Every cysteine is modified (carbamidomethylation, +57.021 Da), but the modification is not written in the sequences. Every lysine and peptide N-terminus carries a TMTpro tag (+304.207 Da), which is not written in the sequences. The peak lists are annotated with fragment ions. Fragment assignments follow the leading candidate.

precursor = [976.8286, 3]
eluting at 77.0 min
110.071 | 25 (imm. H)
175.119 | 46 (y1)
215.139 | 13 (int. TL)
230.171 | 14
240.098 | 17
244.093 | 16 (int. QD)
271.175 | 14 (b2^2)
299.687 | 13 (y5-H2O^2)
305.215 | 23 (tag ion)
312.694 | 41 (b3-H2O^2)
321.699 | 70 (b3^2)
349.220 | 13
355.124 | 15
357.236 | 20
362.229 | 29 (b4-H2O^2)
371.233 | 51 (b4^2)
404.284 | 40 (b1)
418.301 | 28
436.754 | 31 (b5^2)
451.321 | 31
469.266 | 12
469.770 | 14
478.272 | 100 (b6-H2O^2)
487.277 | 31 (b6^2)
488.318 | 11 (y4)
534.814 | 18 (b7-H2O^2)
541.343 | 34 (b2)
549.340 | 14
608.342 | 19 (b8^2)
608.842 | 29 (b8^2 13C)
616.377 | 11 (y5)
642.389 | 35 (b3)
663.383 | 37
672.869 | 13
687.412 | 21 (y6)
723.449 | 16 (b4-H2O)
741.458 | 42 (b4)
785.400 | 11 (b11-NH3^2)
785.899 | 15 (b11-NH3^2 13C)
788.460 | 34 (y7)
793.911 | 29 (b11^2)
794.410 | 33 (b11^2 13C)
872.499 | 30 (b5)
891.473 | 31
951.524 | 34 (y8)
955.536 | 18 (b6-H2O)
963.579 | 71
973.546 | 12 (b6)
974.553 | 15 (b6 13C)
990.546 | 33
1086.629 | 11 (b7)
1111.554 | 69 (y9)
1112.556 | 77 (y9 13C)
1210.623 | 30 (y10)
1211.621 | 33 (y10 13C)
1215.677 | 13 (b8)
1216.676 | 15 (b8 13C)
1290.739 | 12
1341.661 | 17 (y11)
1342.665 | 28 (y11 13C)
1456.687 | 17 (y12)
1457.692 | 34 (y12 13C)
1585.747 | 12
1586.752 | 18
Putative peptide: VHTVMTLEQQDMVCYTAQTLVR isolated at M+1 [likely]; else VHTVMTLEQQ[Deamidated]DMVCYTAQTLVR [long shot]; else VHTVMTLEQ[Deamidated]QDMVCYTAQTLVR [long shot]

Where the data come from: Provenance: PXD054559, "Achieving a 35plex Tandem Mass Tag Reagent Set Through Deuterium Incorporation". The sample derives from Homo sapiens. The sample: material: cells. Digested with trypsin. Fragmentation technique: HCD.